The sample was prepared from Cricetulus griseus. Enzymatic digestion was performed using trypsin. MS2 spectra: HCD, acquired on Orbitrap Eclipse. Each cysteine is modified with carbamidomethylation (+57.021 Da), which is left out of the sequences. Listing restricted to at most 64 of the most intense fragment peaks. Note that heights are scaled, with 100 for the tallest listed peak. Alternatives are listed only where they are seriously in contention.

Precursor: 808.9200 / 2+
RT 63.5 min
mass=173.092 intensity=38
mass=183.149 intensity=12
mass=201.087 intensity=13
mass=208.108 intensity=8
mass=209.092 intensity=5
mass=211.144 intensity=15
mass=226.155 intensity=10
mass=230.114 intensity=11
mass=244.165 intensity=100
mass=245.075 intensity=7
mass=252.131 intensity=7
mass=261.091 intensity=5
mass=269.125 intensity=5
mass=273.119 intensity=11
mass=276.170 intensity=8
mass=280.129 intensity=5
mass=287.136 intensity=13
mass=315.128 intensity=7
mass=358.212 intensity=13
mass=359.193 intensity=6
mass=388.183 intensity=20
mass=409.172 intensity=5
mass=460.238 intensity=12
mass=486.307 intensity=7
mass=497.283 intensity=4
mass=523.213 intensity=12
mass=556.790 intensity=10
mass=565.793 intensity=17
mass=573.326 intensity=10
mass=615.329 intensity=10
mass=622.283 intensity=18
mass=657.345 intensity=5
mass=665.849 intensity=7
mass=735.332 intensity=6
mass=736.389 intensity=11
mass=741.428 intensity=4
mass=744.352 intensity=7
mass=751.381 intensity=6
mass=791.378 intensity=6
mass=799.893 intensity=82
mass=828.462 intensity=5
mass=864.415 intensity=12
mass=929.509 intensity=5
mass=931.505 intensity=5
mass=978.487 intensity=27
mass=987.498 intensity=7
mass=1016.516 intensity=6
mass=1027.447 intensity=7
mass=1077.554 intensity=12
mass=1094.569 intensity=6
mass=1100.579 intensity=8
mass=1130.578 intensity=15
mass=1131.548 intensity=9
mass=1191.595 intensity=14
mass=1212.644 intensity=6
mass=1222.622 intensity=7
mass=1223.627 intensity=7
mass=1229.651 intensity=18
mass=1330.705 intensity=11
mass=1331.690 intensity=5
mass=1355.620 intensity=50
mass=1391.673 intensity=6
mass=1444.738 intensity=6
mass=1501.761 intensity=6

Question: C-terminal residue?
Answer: P, proline.

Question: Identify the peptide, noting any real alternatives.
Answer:
1) PLFKPSASTSNVTGGGP, very strong, 99%

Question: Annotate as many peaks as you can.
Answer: y2 173.092, y5 388.183, b12 1229.651, b11^2+ 565.793, b11 1130.578, b2 211.144, y4 287.136, b3 358.212, a2 183.149, b13 1330.705, y3 230.114, internal-TGGG 273.119, b12^2+ 615.329, b11-H2O^2+ 556.790, b13^2+ 665.849, b4 486.307, b15 1444.738, b16 1501.761, b16^2+ 751.381, y4-H2O 269.125, b13-NH3^2+ 657.345, b9 929.509, b8 828.462, b7 741.428

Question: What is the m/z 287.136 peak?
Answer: m/z 287.136 corresponds to y4, i.e. the last 4 residues (GGGP), charge 1+.

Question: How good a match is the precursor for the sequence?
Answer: m/z calculated: 808.9176. Resulting error: +3.0 ppm.